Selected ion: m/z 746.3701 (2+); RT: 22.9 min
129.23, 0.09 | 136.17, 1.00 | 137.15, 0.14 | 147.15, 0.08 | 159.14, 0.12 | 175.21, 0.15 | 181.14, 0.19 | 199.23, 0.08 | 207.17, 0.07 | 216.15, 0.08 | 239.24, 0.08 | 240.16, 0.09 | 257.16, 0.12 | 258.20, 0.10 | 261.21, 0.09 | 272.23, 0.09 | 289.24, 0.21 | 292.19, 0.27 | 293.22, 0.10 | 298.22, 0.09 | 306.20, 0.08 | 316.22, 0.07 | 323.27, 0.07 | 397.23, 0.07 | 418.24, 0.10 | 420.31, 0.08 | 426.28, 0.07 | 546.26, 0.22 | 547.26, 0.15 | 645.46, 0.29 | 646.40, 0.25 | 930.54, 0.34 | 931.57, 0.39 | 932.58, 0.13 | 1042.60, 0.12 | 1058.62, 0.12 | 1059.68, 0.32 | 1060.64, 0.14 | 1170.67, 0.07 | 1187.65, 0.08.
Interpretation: AAYQQWVVQENR
P(correct): 0.99
Monoisotopic mass: 1490.7266 Da; Matched intensity: 43%; Backbone bonds with an ion: 8 of 11; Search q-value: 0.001; From protein: NADPH--cytochrome P450 reductase (LOC724870, A0A7M7H363); Protein positions: 434-445
Explained peaks: y1 175.21, y2 289.24, y3 418.24, y4 546.26, y5 645.46, y7 930.54, y8 1058.62, b3 306.20, y2-NH3 272.23, imm(Y) 136.17, imm(W) 159.14

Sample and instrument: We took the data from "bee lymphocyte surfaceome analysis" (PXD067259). The material is from Apis mellifera. Sample conditions: material: hemocytes; extract: cell-surface tryptic shaving peptides. The protease here was trypsin. Measured on Orbitrap Exploris 240 (HCD). Fragment tolerance: 0.5 m/z.